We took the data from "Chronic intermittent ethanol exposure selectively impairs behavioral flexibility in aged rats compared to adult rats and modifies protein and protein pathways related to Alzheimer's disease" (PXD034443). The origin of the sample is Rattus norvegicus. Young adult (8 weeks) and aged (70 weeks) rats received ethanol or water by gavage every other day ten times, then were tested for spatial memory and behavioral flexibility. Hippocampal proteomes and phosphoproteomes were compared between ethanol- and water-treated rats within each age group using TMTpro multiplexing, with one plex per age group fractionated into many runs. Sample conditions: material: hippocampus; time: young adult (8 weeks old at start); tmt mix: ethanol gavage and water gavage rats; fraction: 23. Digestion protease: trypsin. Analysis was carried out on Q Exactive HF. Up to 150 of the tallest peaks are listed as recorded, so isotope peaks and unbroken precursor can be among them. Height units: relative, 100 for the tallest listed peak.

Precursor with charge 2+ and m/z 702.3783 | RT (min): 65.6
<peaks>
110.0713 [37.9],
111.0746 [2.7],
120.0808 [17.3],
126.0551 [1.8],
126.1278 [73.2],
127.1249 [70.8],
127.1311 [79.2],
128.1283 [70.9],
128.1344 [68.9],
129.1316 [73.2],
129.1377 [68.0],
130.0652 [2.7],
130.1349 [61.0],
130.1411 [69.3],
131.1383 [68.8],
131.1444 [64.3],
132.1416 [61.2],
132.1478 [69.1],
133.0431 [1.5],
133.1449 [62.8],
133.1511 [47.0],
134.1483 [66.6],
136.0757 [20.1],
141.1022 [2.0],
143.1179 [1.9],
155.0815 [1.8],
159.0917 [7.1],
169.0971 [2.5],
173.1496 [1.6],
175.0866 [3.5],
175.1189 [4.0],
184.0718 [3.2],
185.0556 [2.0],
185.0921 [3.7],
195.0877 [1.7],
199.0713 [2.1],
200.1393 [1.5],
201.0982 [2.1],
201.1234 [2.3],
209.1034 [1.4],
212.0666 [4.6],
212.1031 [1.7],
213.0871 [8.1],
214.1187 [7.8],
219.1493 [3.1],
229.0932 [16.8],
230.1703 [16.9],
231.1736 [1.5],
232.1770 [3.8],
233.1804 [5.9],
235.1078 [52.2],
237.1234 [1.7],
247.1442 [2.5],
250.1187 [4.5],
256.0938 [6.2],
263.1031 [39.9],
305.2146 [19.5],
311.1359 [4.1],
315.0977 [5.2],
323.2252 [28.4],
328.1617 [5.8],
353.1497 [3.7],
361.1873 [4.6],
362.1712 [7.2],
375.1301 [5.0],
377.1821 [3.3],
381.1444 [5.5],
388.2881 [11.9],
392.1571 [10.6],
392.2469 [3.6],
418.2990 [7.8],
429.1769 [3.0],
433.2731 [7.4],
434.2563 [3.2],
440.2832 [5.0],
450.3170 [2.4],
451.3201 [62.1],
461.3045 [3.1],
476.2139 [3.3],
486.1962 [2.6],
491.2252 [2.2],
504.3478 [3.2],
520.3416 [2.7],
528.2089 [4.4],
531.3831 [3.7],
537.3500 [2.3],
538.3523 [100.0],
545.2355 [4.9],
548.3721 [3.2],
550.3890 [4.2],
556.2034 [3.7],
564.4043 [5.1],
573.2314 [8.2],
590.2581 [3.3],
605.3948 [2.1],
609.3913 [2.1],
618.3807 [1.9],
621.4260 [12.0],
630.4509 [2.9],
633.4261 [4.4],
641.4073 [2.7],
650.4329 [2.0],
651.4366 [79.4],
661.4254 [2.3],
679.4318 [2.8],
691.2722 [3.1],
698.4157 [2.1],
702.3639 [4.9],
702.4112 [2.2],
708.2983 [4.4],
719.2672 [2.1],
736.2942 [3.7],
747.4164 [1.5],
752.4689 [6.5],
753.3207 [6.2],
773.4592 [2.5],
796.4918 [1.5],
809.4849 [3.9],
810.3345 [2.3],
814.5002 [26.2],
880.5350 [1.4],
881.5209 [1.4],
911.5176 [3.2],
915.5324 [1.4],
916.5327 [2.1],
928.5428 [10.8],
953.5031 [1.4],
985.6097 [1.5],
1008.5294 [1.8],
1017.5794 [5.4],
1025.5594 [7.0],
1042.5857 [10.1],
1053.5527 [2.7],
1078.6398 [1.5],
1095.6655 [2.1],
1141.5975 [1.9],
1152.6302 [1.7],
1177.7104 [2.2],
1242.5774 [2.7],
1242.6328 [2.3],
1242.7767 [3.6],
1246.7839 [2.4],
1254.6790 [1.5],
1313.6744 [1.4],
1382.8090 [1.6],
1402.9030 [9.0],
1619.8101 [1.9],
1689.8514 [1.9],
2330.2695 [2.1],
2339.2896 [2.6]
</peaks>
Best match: DFVNNYLSK(+304.21)
Est. probability: 99%
Molecular formula: C58[13C]7H99N13[15N]2O19; Calculated mass: 1402.7417 Da; Precursor error: +0.2 ppm; Matched intensity: 80%; Cleavages seen: 7 of 8; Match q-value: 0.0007; Protein's organism: Rattus norvegicus; Order taken from the database: D1-F2
Annotated peaks: 120.08 F immonium | 126.13 reporter ion | 127.12 reporter ion | 127.13 reporter ion | 128.13 reporter ion | 128.13 reporter ion | 129.13 reporter ion | 129.14 reporter ion | 130.13 reporter ion | 130.14 reporter ion | 131.14 reporter ion | 131.14 reporter ion | 132.14 reporter ion | 132.15 reporter ion | 133.14 reporter ion | 133.15 reporter ion | 134.15 reporter ion | 136.08 Y immonium | 201.10 internal NN-CO | 201.12 internal LS | 214.12 internal VN | 219.15 internal FV-CO | 229.09 internal NN | 235.11 a2+ | 247.14 internal FV | 263.10 b2+ | 305.21 whole tag | 328.16 internal VNN | 361.19 internal FVN | 362.17 b3+ | 392.16 internal NNY | 451.32 y1+ | 476.21 b4+ | 491.23 internal VNNY | 520.34 y2-H2O+ | 538.35 y2+ | 573.23 b5-NH3+ | 590.26 b5+ | 633.43 y3-H2O+ | 651.44 y3+ | 736.29 b6-NH3+ | 753.32 b6+ | 796.49 y4-H2O+ | 814.50 y4+ | 911.52 y5-NH3+ | 928.54 y5+ | 1025.56 y6-NH3+ | 1042.59 y6+